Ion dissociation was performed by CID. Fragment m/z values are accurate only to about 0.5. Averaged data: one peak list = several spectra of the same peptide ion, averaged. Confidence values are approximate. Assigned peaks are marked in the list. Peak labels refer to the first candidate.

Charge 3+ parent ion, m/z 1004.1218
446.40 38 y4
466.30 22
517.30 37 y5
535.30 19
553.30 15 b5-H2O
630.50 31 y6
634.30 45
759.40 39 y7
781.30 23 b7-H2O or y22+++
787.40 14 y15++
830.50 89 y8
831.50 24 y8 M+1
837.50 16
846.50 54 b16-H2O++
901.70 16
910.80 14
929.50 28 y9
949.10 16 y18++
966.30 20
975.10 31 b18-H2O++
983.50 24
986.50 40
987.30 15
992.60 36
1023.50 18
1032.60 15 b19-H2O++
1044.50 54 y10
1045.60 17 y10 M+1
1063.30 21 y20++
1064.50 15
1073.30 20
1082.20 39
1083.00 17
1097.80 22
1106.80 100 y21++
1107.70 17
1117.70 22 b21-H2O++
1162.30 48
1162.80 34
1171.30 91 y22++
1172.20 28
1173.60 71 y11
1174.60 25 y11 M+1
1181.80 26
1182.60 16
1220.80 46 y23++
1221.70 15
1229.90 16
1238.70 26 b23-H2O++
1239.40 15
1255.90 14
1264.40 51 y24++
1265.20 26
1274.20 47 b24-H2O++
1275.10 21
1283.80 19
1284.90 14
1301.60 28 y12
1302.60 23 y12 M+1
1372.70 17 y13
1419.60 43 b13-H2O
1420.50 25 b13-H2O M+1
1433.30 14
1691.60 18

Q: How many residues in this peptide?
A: It contains 28 residues.

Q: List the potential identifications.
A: EPEQSVESNNHGESNAQEDVAEIAGLEK
Assignment confidence: confident